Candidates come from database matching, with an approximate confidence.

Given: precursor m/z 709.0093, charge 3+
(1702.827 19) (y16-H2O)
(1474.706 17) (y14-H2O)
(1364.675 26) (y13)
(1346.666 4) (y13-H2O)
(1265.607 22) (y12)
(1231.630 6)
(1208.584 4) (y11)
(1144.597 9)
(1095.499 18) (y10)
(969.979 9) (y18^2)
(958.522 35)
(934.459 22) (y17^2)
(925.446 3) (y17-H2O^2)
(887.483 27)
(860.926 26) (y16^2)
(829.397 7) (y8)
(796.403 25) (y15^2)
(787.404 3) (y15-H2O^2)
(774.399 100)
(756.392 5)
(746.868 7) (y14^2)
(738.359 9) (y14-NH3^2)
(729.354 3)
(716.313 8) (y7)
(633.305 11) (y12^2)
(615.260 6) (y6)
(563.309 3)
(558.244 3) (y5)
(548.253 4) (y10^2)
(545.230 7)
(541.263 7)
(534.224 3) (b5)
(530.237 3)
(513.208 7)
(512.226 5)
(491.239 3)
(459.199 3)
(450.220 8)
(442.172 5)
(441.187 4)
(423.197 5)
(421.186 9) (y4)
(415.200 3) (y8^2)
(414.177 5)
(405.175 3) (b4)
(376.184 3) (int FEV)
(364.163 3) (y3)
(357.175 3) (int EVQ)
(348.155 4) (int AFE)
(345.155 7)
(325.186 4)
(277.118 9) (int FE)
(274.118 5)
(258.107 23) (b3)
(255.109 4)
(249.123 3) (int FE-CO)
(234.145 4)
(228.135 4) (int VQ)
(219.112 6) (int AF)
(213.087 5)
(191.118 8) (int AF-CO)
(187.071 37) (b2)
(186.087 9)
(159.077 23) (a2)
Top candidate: DAAFEVQVGLHELTGHGC(+57.02)GK, very strong, 99%
Modified residues: carbamidomethylation on C18
Mass error: +0.1 ppm
Matched intensity: 58%
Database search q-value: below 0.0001
Source protein: Dipeptidyl peptidase 3 (SMACR_04358, A0A8S9A2N1)
Residues: 501-520
Organism: Sordaria macrospora
Observed mass: 2124.006 Da
Residues whose order the peaks leave open: D1-A2, H11-E12, C18-K20

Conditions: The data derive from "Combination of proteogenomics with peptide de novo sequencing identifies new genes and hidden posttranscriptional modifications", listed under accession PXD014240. The sample was prepared from Sordaria macrospora. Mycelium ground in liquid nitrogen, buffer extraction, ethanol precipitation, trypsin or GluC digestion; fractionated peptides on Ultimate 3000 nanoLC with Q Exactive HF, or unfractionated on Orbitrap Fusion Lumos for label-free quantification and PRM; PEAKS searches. The digestion used trypsin.